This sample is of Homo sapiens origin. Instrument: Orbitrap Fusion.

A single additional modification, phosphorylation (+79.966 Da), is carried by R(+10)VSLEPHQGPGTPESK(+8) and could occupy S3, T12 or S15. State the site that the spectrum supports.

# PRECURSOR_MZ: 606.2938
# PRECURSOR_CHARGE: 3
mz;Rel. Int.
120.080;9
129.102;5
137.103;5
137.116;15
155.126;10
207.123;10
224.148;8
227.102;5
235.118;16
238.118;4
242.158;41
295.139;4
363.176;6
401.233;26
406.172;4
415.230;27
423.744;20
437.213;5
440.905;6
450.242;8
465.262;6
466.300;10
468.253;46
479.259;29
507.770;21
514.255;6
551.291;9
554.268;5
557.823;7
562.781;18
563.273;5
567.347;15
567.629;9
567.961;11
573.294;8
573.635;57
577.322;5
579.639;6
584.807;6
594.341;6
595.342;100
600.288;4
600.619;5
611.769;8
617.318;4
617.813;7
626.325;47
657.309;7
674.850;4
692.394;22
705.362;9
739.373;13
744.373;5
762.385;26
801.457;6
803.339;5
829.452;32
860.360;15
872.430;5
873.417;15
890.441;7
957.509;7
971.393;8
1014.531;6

The position is T12, as in R(+10)VSLEPHQGPGT(ph)PESK(+8). Judged by y2 at 242.158 and y4 at 468.253, the fit is to T12 and not to S15. Evidence: b8²⁺ at 479.259, b5 at 595.342 and b7 at 829.452. Fits T12. Does not fit S3.

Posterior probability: 99%
Fragment ions:
y1-H2O	137.116
y1	155.126
int(PH-CO)	207.123
y2-H2O	224.148
int(EP)	227.102
int(PH)	235.118
y2	242.158
int(PHQ)	363.176
b7²⁺	415.230
y4-H2O	450.242
b4	466.300
y4	468.253
b8²⁺	479.259
b9²⁺	507.770
y10-H3PO4²⁺	514.255
y5-H3PO4	551.291
y11-H3PO4²⁺	562.781
y11-H3PO4²⁺+i	563.273
a5	567.347
precursor-H3PO4³⁺	573.635
b11²⁺	584.807
b5	595.342
precursor-H2O³⁺	600.288
precursor-NH3³⁺	600.619
y11²⁺	611.769
b12-H3PO4²⁺	626.325
b13-H3PO4²⁺	674.850
b6	692.394
y7-H3PO4	705.362
b14-H3PO4²⁺	739.373
y8-H3PO4	762.385
a7	801.457
y7	803.339
b7	829.452
y8	860.360
y9-H3PO4	890.441
b8	957.509
y9-NH3	971.393
b9	1014.531